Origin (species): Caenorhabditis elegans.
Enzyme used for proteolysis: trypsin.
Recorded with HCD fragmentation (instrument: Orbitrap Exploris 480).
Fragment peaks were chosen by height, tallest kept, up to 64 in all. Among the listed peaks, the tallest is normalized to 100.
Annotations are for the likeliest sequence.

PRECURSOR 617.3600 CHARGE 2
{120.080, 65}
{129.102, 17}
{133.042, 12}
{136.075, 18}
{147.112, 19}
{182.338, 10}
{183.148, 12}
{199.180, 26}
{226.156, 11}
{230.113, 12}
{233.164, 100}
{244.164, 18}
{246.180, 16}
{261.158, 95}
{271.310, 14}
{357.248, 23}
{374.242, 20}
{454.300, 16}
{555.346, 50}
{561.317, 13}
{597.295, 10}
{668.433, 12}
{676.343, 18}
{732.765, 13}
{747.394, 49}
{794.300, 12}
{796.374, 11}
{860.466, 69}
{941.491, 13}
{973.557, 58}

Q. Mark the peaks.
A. 147.112 (y(1)), 246.180 (y(2)), 561.317 (y(5)), 676.343 (y(6)), 860.466 (y(8)), 973.557 (y(9)), 261.158 (b(2)), 374.242 (b(3)), 129.102 (y(1)-H2O), 233.164 (a(2)), 120.080 (Imm-F)

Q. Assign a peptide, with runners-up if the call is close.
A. FLILADSIDVK 99%

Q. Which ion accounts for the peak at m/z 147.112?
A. The peak at m/z 147.112 comes from y(1), that is, the last residue (K), charge 1+.

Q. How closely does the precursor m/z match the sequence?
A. The calculated m/z comes out at 617.3581, for an error of +3.1 ppm.

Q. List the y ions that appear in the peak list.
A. y1, y2, y5, y6, y8 and y9.